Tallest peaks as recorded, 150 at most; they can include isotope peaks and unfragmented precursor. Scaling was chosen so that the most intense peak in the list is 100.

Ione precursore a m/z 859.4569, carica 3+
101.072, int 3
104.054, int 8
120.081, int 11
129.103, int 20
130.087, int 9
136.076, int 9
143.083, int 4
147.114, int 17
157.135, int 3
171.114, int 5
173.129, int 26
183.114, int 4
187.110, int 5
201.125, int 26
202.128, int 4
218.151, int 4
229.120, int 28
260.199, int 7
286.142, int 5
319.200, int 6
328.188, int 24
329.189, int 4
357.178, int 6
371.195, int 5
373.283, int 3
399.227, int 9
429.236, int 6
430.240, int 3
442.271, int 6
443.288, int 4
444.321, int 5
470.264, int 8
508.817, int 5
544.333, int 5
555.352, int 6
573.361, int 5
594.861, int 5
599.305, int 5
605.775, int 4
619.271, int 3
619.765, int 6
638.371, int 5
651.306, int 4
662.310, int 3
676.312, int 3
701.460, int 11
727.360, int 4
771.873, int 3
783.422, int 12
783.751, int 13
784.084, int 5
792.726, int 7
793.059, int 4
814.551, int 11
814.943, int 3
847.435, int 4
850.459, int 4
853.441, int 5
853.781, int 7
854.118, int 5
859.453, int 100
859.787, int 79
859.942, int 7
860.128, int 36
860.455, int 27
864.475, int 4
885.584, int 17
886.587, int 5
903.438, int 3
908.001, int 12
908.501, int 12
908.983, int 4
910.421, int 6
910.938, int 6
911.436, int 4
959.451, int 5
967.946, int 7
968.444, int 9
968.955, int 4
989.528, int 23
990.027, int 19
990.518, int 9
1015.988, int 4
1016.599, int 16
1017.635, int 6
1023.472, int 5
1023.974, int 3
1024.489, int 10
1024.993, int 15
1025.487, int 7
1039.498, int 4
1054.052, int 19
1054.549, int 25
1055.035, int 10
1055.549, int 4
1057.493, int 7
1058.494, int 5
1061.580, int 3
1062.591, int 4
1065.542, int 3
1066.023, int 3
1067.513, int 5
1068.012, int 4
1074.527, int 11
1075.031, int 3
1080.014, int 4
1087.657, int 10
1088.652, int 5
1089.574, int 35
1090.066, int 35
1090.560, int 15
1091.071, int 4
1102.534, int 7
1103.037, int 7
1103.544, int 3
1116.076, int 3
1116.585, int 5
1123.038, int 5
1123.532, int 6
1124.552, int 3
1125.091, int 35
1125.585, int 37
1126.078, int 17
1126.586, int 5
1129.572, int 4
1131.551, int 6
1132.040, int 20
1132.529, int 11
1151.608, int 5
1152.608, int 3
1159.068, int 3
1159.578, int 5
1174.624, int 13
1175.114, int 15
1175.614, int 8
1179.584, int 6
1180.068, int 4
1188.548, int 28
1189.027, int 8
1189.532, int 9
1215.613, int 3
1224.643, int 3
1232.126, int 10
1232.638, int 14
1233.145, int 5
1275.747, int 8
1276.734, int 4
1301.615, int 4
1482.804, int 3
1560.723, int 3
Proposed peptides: no peptide assigned
Neutral mass: 2575.349 Da

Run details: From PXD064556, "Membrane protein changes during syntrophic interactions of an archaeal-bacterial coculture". Species in the dataset: Nitratidesulfovibrio vulgaris str. Hildenborough and Methanococcus maripaludis S2. Conditions of this sample: material: whole cells; medium: CCMA medium, anaerobic, 37 °C; time: stationary phase. The protease used was trypsin. The spectra come from Orbitrap Exploris 480, and fragmentation was by HCD.